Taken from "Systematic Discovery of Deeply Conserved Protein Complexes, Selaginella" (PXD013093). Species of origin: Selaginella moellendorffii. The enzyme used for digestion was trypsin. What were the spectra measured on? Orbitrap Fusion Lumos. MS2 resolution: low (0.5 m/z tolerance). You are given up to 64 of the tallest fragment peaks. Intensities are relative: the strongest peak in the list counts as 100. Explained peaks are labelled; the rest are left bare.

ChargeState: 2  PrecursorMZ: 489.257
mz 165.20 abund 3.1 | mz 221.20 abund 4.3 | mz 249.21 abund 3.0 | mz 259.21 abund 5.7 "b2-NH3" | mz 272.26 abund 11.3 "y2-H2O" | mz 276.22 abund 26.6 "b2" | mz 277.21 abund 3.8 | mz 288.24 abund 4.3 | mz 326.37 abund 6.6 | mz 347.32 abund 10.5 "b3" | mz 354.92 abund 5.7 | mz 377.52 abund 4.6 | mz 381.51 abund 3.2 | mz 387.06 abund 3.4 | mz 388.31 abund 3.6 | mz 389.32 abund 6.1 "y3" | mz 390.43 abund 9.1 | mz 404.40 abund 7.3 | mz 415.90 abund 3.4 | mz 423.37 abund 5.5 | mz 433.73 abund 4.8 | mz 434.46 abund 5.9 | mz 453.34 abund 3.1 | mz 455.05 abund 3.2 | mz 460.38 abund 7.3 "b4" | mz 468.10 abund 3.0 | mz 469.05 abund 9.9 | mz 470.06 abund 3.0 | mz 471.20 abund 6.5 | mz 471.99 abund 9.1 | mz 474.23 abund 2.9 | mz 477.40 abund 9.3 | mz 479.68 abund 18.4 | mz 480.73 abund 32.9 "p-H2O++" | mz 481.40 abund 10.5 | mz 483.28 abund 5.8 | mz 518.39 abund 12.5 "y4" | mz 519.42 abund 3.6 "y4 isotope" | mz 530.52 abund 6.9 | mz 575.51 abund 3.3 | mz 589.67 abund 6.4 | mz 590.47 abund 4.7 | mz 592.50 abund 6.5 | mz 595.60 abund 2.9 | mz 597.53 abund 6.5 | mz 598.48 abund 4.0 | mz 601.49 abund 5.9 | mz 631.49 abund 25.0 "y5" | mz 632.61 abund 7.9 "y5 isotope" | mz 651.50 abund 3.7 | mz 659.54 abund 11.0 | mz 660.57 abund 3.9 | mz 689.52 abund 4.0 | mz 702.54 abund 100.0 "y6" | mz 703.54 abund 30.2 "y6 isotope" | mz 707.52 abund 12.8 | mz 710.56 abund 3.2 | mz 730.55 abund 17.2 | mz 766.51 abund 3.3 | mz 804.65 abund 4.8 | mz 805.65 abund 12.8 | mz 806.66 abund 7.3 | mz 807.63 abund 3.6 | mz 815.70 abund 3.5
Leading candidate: FQALEVDR
Posterior probability: 95%
Not ruled out: none found
Calculated monoisotopic mass: 976.4978 Da
Backbone bonds with an ion: 4 of 7
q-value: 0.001
Protein match: Glycosyltransferase (SELMODRAFT_154272, D8SCL2)
Protein's organism: Selaginella moellendorffii
Neutral mass: 976.499 Da